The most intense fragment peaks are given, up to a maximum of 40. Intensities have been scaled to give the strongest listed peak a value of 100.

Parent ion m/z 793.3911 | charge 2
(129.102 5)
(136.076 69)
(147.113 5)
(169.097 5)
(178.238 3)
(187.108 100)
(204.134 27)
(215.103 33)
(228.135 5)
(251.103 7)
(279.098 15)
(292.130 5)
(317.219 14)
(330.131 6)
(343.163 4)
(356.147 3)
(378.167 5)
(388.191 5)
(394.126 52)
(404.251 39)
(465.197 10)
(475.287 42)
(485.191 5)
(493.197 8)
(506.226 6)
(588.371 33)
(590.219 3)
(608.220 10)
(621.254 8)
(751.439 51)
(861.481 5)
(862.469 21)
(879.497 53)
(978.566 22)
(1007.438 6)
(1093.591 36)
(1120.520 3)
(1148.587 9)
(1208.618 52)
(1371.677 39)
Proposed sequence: DVYDDVQYLASLGK, confident
Chemical formula: C71H108N16O25
Precursor mass error: +0.3 ppm
Share of listed intensity explained: 94%
Cleavages seen: 12 of 13
Interpreted peaks: 129.102 y1-H2O; 136.076 immonium Y; 147.113 y1; 187.108 a2; 204.134 y2; 215.103 b2; 228.135 VQ internal; 251.103 YD-CO internal; 279.098 YD internal; 292.130 QY internal; 317.219 y3; 330.131 DDV internal; 343.163 DVQ internal; 378.167 b3; 394.126 YDD internal; 404.251 y4; 465.197 a4; 475.287 y5; 493.197 b4; 506.226 DVQY internal; 588.371 y6; 608.220 b5; 751.439 y7; 861.481 y8-H2O; 862.469 y8-NH3; 879.497 y8; 978.566 y9; 1093.591 y10; 1208.618 y11; 1371.677 y12

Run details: Species listed for the study: Spodoptera frugiperda and Trichoplusia ni. The proteins had been digested by trypsin. Fragments with a clear isotope pattern were recalculated as singly charged ions.